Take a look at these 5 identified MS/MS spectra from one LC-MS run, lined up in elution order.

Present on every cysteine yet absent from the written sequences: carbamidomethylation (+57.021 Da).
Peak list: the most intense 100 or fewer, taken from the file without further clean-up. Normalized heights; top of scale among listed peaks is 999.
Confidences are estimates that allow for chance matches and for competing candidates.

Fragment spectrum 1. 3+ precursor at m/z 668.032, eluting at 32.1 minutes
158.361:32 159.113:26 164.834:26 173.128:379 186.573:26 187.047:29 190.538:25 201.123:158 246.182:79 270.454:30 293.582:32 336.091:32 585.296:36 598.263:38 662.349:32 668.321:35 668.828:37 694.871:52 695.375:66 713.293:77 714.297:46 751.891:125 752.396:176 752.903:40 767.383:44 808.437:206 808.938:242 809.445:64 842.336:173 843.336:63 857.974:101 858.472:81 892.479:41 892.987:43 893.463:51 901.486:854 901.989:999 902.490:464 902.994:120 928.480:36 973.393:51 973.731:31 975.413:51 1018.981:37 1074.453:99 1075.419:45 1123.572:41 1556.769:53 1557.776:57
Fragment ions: {"173.128": "a2", "201.123": "b2", "246.182": "y2", "662.349": "precursor-NH3³⁺", "694.871": "y13²⁺", "695.375": "y13²⁺+i", "751.891": "y14²⁺", "752.396": "y14²⁺+i", "752.903": "y14²⁺+2i", "808.437": "y15²⁺", "808.938": "y15²⁺+i", "809.445": "y15²⁺+2i", "857.974": "y16²⁺", "858.472": "y16²⁺+i", "892.479": "y17-H2O²⁺", "892.987": "y17-H2O²⁺+i", "901.486": "y17²⁺", "901.989": "y17²⁺+i", "902.490": "y17²⁺+2i", "902.994": "y17²⁺+3i", "928.480": "b18²⁺"}
Peptide call: TVSVINGATDRVVDTIDVK
Confidence: 90%
Modifications: none; Matched intensity: 77%; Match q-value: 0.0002; Taxon: Ferrimicrobium acidiphilum; Measured neutral mass: 2001.074 Da

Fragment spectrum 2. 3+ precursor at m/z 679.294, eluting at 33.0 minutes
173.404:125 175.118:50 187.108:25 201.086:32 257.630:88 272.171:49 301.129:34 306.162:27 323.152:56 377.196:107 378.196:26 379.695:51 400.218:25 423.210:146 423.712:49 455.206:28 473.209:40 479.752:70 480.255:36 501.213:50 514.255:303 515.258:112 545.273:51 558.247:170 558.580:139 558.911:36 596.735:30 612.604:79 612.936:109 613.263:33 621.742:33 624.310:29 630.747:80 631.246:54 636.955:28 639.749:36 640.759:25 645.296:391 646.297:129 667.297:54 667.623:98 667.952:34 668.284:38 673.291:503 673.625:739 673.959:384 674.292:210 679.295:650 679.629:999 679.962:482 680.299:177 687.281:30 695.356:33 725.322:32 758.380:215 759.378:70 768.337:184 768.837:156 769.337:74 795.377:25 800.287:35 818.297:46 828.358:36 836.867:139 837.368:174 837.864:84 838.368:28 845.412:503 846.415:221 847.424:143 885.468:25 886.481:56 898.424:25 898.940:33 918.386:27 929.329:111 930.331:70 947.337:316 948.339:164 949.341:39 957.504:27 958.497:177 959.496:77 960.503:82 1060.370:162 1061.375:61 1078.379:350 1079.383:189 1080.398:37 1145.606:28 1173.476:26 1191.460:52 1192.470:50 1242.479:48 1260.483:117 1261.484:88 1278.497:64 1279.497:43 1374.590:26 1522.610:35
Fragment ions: {"175.118": "y1", "201.086": "b2", "257.630": "y4²⁺", "301.129": "internal YH", "306.162": "y2", "323.152": "y5²⁺", "377.196": "y3", "378.196": "y3+i", "379.695": "y6²⁺", "423.210": "y7²⁺", "423.712": "y7²⁺+i", "479.752": "y8²⁺", "480.255": "y8²⁺+i", "501.213": "b4", "514.255": "y4", "515.258": "y4+i", "545.273": "y9²⁺", "558.247": "y14³⁺", "558.580": "y14³⁺+i", "558.911": "y14³⁺+2i", "612.604": "y15³⁺", "612.936": "y15³⁺+i", "630.747": "b11-H2O²⁺", "631.246": "b11-H2O²⁺+i", "639.749": "b11²⁺", "645.296": "y5", "646.297": "y5+i", "667.297": "y11²⁺", "673.291": "precursor-H2O³⁺", "673.625": "precursor-NH3³⁺", "673.959": "precursor-NH3³⁺+i", "674.292": "precursor-NH3³⁺+2i", "679.295": "precursor³⁺", "679.629": "precursor³⁺+i", "679.962": "precursor³⁺+2i", "680.299": "precursor³⁺+3i", "687.281": "b12-H2O²⁺", "758.380": "y6", "759.378": "y6+i", "768.337": "y13²⁺", "768.837": "y13²⁺+i", "769.337": "y13²⁺+2i", "800.287": "b7-H2O", "818.297": "b7", "828.358": "y14-NH3²⁺", "836.867": "y14²⁺", "837.368": "y14²⁺+i", "837.864": "y14²⁺+2i", "838.368": "y14²⁺+3i", "845.412": "y7", "846.415": "y7+i", "847.424": "y7+2i", "918.386": "y15²⁺", "929.329": "b8-H2O", "930.331": "b8-H2O+i", "947.337": "b8", "948.339": "b8+i", "949.341": "b8+2i", "958.497": "y8", "959.496": "y8+i", "960.503": "y8+2i", "1060.370": "b9-H2O", "1061.375": "b9-H2O+i", "1078.379": "b9", "1079.383": "b9+i", "1191.460": "b10", "1192.470": "b10+i", "1260.483": "b11-H2O", "1261.484": "b11-H2O+i", "1278.497": "b11", "1279.497": "b11+i", "1522.610": "b13"}
Peptide call: EAYHSDDEMLSLMHAMR
Confidence: 99%
Modifications: none; Matched intensity: 91%; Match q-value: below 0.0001; Taxon: Ferrimicrobium acidiphilum; Measured neutral mass: 2034.860 Da

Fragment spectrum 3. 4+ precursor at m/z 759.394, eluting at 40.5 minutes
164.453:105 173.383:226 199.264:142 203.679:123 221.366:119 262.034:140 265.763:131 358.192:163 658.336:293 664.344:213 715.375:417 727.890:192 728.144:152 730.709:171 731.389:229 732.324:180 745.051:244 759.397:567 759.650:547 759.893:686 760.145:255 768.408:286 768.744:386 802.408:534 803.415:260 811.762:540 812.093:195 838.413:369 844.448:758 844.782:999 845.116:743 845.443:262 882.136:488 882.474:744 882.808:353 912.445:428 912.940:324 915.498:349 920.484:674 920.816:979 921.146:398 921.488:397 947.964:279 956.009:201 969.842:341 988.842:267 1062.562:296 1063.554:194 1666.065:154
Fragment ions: {"358.192": "y6²⁺", "658.336": "b18³⁺", "664.344": "y11²⁺", "715.375": "y6", "730.709": "y19³⁺", "745.051": "b20³⁺", "759.397": "precursor⁴⁺", "759.650": "precursor⁴⁺+i", "768.408": "y20³⁺", "768.744": "y20³⁺+i", "802.408": "y7", "803.415": "y7+i", "844.448": "y22³⁺", "844.782": "y22³⁺+i", "845.116": "y22³⁺+2i", "845.443": "y22³⁺+3i", "882.136": "y23³⁺", "882.474": "y23³⁺+i", "882.808": "y23³⁺+2i", "915.498": "y8", "920.484": "y24³⁺", "920.816": "y24³⁺+i", "921.146": "y24³⁺+2i", "921.488": "y24³⁺+3i", "956.009": "y16²⁺", "1062.562": "y9"}
Peptide call: AGFDLVEIHAAHGYLLHQFLSPLSNER
Confidence: 90%
Modifications: none; Matched intensity: 67%; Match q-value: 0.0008; Taxon: Ferrimicrobium acidiphilum; Measured neutral mass: 3033.547 Da

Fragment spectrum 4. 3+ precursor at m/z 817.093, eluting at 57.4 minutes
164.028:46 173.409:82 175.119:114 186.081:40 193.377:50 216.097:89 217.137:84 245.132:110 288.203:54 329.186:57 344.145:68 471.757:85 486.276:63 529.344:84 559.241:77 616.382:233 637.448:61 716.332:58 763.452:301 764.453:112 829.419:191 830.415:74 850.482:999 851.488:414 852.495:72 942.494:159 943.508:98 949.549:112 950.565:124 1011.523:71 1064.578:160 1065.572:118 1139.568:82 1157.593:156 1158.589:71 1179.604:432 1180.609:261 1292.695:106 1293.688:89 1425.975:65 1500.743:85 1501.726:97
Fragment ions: {"175.119": "y1", "216.097": "internal SQ", "217.137": "a2", "245.132": "b2", "288.203": "y2", "329.186": "internal LSQ", "344.145": "internal IDD", "486.276": "b5", "529.344": "y4", "616.382": "y5", "716.332": "b7", "763.452": "y6", "764.453": "y6+i", "829.419": "b8", "830.415": "b8+i", "850.482": "y7", "851.488": "y7+i", "852.495": "y7+2i", "942.494": "b9", "949.549": "y8", "1011.523": "b10-H2O", "1064.578": "y9", "1139.568": "b11-H2O", "1157.593": "b11", "1158.589": "b11+i", "1179.604": "y10", "1180.609": "y10+i", "1292.695": "y11", "1293.688": "y11+i", "1500.743": "b14"}
Peptide call: MLAGIDDLLSQLDDVSFSQLLR
Confidence: 99%
Modifications: none; Matched intensity: 84%; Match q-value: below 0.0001; Taxon: Ferrimicrobium acidiphilum; Measured neutral mass: 2448.257 Da

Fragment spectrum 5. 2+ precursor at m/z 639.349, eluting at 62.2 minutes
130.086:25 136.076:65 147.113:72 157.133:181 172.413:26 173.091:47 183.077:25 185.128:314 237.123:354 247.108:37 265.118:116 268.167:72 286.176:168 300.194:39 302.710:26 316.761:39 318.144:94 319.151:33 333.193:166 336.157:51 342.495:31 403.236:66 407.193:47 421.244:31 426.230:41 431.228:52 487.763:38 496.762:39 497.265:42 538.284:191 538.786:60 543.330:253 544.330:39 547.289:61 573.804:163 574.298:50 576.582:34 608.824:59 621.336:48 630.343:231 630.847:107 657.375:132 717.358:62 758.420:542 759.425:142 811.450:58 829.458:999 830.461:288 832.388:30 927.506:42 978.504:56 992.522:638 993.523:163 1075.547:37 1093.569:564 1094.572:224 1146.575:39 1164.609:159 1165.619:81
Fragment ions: {"130.086": "y1-NH3", "136.076": "imm(Y)", "147.113": "y1", "157.133": "a2", "173.091": "internal AT", "185.128": "b2", "237.123": "internal TY-CO", "247.108": "internal TY-H2O", "265.118": "internal TY", "268.167": "b3-H2O", "286.176": "b3", "318.144": "internal ATY-H2O", "333.193": "y2", "336.157": "internal ATY", "407.193": "internal ATYA", "431.228": "b4-H2O", "487.763": "y8-H2O²⁺", "496.762": "y8²⁺", "497.265": "y8²⁺+i", "538.284": "y9-H2O²⁺", "538.786": "y9-H2O²⁺+i", "543.330": "y4", "544.330": "y4+i", "547.289": "y9²⁺", "573.804": "y10-H2O²⁺", "574.298": "y10-NH3²⁺", "630.343": "precursor-H2O²⁺", "630.847": "precursor-H2O²⁺+i", "657.375": "y5", "717.358": "b7-H2O", "758.420": "y6", "759.425": "y6+i", "811.450": "y7-H2O", "829.458": "y7", "830.461": "y7+i", "992.522": "y8", "993.523": "y8+i", "1093.569": "y9", "1094.572": "y9+i", "1164.609": "y10", "1165.619": "y10+i"}
Peptide call: LATYATNPLWK
Confidence: 99%
Modifications: none; Matched intensity: 91%; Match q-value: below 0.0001; Taxon: Ferrimicrobium acidiphilum; Measured neutral mass: 1276.683 Da

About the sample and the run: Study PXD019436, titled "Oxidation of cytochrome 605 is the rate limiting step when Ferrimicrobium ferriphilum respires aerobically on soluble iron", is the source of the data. Sample origin: Ferrimicrobium acidiphilum DSM 19497. Cleavage enzyme: trypsin. The instrument in this experiment was Orbitrap Fusion; ions were fragmented by HCD.